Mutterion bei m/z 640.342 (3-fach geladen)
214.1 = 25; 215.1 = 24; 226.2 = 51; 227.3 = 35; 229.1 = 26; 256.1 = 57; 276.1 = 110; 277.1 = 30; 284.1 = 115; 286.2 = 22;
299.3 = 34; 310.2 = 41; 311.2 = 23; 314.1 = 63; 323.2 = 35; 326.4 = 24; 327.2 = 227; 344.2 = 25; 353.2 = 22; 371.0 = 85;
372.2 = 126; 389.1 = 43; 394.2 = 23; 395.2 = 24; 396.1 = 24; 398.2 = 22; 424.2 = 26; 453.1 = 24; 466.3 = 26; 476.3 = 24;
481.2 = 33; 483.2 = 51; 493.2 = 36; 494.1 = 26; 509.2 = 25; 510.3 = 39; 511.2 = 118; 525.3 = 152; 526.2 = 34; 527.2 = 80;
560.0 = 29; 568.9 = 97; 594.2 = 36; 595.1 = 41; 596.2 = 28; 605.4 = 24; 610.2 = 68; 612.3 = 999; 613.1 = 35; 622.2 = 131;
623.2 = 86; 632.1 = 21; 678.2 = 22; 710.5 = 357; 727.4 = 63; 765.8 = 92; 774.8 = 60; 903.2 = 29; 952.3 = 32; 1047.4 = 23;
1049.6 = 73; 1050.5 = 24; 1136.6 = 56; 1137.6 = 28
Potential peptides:
* [Gln->pyro-Glu]-QLFQPWSPPKPEEPKK [highly likely]
Modified residues: cyclisation to pyroglutamate on the N-terminus | Matched intensity: 45% | Cleavages seen: 4 of 15 | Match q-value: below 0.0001 | Protein: SpoIVD-associated factor A (safA, O32062) | Taxon: Bacillus subtilis | Order not fixed by the main ion series: Q1-Q4, P5-W6, P8-K10, P11-K16
Ion assignments:
612.3  y5-H2O
710.5  y12^2+
525.3  y9^2+
372.2  y3 or b3
568.9  y10^2+
1049.6  y9
727.4  y6
1136.6  y10
613.1  y5-H2O iso1
1137.6  y10 iso1
344.2  a3
1050.5  y9 iso1

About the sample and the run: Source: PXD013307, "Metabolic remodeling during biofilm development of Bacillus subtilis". The sample was taken from Bacillus subtilis subsp. subtilis NCIB 3610 = ATCC 6051 = DSM 10. The sample: strain: NCIB 3610; material: pellicle biofilm cells; time: 32 h. Digestion: trypsin. The fragments were produced by HCD. Fragment masses are of low resolution, good to about 0.5 m/z.